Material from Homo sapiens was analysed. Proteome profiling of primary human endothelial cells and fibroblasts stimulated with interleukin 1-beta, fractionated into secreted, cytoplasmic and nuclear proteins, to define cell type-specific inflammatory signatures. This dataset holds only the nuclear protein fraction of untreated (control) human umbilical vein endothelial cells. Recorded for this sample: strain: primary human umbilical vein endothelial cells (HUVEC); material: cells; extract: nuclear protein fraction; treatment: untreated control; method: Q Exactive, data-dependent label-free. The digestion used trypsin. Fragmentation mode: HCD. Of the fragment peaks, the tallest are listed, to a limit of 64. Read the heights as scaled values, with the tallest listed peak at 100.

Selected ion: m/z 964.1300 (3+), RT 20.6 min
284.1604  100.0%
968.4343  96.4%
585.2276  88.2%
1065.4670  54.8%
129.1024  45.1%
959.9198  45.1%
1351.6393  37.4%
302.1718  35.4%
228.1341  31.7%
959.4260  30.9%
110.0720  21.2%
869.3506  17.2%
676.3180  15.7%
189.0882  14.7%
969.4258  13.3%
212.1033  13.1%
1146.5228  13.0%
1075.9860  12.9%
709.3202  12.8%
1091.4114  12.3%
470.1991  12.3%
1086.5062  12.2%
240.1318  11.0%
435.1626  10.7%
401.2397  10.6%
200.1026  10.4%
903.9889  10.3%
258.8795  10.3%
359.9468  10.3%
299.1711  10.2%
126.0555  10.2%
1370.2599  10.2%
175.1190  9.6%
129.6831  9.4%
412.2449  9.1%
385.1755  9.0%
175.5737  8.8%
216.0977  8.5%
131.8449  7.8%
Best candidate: TSIVQAAAGGVPGGGSNN[+0.9840]GKTPVC[+57.0215]HQC[+57.0215]HK (prob. 0.85)
Modifications: deamidation on N18, carbamidomethylation on C24 and carbamidomethylation on C27; Chemical formula: C118H192N40O41S2; Theoretical neutral mass: 2889.3610 Da; Taxon: Homo sapiens; Precursor neutral mass: 2889.368 Da
Interpreted peaks: 110.0720: immonium H, 129.1024: y1-H2O, 189.0882: b2, 200.1026: int(QA), 212.1033: int(PGG), 228.1341: int(VQ), 284.1604: b3-H2O, 299.1711: int(VQA), 302.1718: b3, 401.2397: b4, 470.1991: int(PGGGSN), 676.3180: y11^2+, 709.3202: y5, 869.3506: y6, 959.4260: y18-H2O^2+, 959.9198: y18-NH3^2+, 1065.4670: y8, 1351.6393: y11